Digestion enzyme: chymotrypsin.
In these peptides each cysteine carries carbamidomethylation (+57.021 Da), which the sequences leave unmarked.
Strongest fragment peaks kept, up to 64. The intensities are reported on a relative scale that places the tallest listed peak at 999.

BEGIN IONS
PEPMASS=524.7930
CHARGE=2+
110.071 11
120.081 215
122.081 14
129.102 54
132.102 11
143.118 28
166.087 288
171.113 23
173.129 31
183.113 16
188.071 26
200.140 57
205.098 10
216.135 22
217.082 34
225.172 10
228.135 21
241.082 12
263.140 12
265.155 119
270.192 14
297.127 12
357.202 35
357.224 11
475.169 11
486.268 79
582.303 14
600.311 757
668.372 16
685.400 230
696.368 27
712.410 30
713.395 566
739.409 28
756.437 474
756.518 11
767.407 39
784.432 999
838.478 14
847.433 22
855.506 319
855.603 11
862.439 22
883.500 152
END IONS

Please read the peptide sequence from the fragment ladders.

The neutral mass is 1047.571 Da for the 2+ precursor at m/z 524.7930.

Reading from the N-terminal end, the b series starts at a proton (1.007):
b2 270.192: +269.185 = possibly L/I + R (order not shown)
b3 357.224: +87.032 = S
b4 486.268: +129.044 = E
b5 600.311: +114.043 = N
b6 713.395: +113.084 = L/I
b7 784.432: +71.037 = A
b8 883.500: +99.068 = V
Difference between MH+ less water and the last b ion: 147.07 = F

Reading, N- to C-terminus: (269.185 Da)SENLAVF (unresolved stretches are given as masses). Leu and Ile weigh the same, so both are written L.

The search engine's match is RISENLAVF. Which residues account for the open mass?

269.185 = RI (calculated 269.185)
The peptide's calculated mass is 1047.571 Da.

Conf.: confident, 99%
Fragment ions: 166.087: y1, 265.155: y2, 270.192: b2, 357.224: b3, 486.268: b4, 600.311: b5, 713.395: b6, 357.202: b6++, 784.432: b7, 883.500: b8, 582.303: b5-H2O, 696.368: b6-NH3, 767.407: b7-NH3, 685.400: a6, 756.437: a7, 855.506: a8, 143.118: int(AV-CO), 171.113: int(AV), 200.140: int(NL-CO), 217.082: int(SE), 228.135: int(NL), 120.081: imm F